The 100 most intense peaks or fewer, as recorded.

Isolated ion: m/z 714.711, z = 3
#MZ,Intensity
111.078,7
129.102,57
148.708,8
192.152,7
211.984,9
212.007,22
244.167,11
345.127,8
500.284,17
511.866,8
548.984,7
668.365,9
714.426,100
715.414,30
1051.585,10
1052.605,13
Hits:
* KQDVEAYEKPASKPAPQQK 60%
Observed mass: 2141.111 Da
Fragment ions: 500.284: y4, 668.365: y6, 1051.585: y10, 129.102: y1-H2O

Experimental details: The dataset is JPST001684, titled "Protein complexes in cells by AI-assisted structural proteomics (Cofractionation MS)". Taxon: Bacillus subtilis subsp. subtilis str. 168. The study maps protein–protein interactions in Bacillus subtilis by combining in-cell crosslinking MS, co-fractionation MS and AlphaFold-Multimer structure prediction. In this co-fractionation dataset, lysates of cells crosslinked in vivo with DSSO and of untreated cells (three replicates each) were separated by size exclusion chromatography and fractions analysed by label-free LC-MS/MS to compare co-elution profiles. Experimental condition: strain: 168. The proteins were cleaved with trypsin. Measured on Q Exactive.